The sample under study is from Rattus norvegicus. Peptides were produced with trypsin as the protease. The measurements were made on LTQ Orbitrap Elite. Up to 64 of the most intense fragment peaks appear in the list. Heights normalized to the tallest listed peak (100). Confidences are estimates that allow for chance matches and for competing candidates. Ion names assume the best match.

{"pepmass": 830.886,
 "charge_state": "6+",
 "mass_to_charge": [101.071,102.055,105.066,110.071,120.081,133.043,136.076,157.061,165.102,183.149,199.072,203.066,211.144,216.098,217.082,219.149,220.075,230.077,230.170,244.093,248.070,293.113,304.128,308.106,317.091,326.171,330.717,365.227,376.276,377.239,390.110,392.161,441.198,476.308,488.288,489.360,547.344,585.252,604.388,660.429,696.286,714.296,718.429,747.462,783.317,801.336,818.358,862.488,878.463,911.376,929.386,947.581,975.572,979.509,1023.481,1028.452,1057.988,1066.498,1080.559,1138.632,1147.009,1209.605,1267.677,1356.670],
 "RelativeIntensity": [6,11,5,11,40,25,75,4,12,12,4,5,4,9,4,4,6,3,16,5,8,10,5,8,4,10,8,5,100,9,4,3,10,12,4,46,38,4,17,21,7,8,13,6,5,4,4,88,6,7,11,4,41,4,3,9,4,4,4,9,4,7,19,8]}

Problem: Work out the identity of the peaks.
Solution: 101.071 imm. Q | 102.055 imm. E | 110.071 imm. H | 120.081 imm. F | 133.043 imm. C(cam) | 136.076 imm. Y | 183.149 int PI-CO | 199.072 int SE-H2O | 203.066 int SD | 211.144 int PI | 216.098 int SQ | 217.082 int SE | 220.075 int C[Carbamidomethyl]S-CO | 230.077 int ND | 230.170 tag ion | 248.070 int C[Carbamidomethyl]S | 293.113 int YE | 308.106 int FC[Carbamidomethyl] | 326.171 int PID | 376.276 y1 | 377.239 b1 | 390.110 int C[Carbamidomethyl]ND | 441.198 int PIDD | 476.308 b2 | 489.360 y2 | 547.344 b3 | 585.252 int PIDDGS | 604.388 y3 | 660.429 b4 | 718.429 y4 | 747.462 b5 | 862.488 b6 | 878.463 y5 | 947.581 a7 | 975.572 b7 | 979.509 y6 | 1057.988 y16-NH3^2+ | 1066.498 y16^2+ | 1080.559 y7 | 1138.632 b8 | 1209.605 y8 | 1267.677 b9 | 1356.670 y9

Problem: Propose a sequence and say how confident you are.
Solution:
- [TMT6plex]-FVAISDLYEPIDDGSESQVFC[Carbamidomethyl]SC[Carbamidomethyl]SYDATTHFETTC[Carbamidomethyl]NDIK[TMT6plex] [almost certain]

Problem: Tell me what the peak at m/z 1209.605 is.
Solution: m/z 1209.605 is due to y8, that is, the last 8 residues (ETTCNDIK), charge 1+.